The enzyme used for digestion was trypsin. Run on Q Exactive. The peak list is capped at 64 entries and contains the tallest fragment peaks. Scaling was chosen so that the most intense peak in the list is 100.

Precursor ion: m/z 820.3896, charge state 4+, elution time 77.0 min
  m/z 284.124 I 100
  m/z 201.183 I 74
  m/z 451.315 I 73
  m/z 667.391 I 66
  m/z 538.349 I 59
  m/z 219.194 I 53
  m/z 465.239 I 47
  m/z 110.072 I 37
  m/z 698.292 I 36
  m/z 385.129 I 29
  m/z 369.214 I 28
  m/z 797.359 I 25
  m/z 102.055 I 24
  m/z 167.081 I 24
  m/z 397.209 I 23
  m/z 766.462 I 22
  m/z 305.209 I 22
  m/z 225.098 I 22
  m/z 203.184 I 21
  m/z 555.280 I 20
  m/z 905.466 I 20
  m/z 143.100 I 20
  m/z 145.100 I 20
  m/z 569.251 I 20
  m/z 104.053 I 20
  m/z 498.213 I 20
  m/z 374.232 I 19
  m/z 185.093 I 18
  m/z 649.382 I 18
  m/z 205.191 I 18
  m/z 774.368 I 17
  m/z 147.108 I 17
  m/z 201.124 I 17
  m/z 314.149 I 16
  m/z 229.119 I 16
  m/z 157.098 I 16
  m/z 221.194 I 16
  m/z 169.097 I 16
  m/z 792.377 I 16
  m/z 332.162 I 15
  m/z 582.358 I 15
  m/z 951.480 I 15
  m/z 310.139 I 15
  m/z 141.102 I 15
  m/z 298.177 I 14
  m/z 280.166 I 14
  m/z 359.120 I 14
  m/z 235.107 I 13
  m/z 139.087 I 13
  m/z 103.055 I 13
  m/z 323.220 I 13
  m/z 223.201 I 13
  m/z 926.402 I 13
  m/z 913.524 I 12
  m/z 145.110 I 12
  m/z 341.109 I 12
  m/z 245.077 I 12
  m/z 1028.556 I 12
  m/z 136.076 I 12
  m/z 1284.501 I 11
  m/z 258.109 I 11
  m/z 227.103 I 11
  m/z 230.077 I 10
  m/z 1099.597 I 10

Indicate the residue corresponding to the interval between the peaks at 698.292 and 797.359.
Here the gap is 99.067, a match for valine (V) with its residue mass of 99.068.

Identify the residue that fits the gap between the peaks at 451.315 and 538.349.
Measured gap 87.034 versus residue mass 87.032: a match to serine (S).

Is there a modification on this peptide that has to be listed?
Yes. Mods: carbamidomethylation on C3 and an iTRAQ 8-plex tag on K27.

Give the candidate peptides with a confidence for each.
SHC[Carbamidomethyl]IAEVENDEMPADLPSLAADFVESK[iTRAQ8plex], probability 99%

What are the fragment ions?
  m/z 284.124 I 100 int PAD
  m/z 201.183 I 74 ?
  m/z 451.315 I 73 y(1)+
  m/z 667.391 I 66 y(3)+
  m/z 538.349 I 59 y(2)+
  m/z 219.194 I 53 ?
  m/z 465.239 I 47 ?
  m/z 110.072 I 37 imm. H
  m/z 698.292 I 36 b(6)+
  m/z 385.129 I 29 b(3)+
  m/z 369.214 I 28 int PSLA
  m/z 797.359 I 25 b(7)+
  m/z 102.055 I 24 imm. E
  m/z 167.081 I 24 ?
  m/z 397.209 I 23 int PADL
  m/z 766.462 I 22 y(4)+
  m/z 305.209 I 22 ?
  m/z 225.098 I 22 b(2)+
  m/z 203.184 I 21 ?
  m/z 555.280 I 20 int PSLAAD
  m/z 905.466 I 20 ?
  m/z 143.100 I 20 ?
  m/z 145.100 I 20 ?
  m/z 569.251 I 20 b(5)+
  m/z 104.053 I 20 imm. M
  m/z 498.213 I 20 b(4)+
  m/z 374.232 I 19 ?
  m/z 185.093 I 18 ?
  m/z 649.382 I 18 y(3)-H2O+
  m/z 205.191 I 18 ?
  m/z 774.368 I 17 ?
  m/z 147.108 I 17 ?
  m/z 201.124 I 17 ?
  m/z 314.149 I 16 ?
  m/z 229.119 I 16 ?
  m/z 157.098 I 16 ?
  m/z 221.194 I 16 ?
  m/z 169.097 I 16 ?
  m/z 792.377 I 16 ?
  m/z 332.162 I 15 ?
  m/z 582.358 I 15 ?
  m/z 951.480 I 15 ?
  m/z 310.139 I 15 ?
  m/z 141.102 I 15 ?
  m/z 298.177 I 14 int LPS
  m/z 280.166 I 14 int LPS-H2O
  m/z 359.120 I 14 int END
  m/z 235.107 I 13 ?
  m/z 139.087 I 13 ?
  m/z 103.055 I 13 ?
  m/z 323.220 I 13 ?
  m/z 223.201 I 13 ?
  m/z 926.402 I 13 b(8)+
  m/z 913.524 I 12 y(5)+
  m/z 145.110 I 12 ?
  m/z 341.109 I 12 int END-H2O
  m/z 245.077 I 12 ?
  m/z 1028.556 I 12 y(6)+
  m/z 136.076 I 12 ?
  m/z 1284.501 I 11 b(11)+
  m/z 258.109 I 11 int AAD
  m/z 227.103 I 11 ?
  m/z 230.077 I 10 ?
  m/z 1099.597 I 10 y(7)+

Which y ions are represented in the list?
y1, y2, y3, y4, y5, y6 and y7.

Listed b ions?
b2, b3, b4, b5, b6, b7, b8 and b11.

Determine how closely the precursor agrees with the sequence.
The m/z calculates to 820.3929, so the error is -4.0 ppm.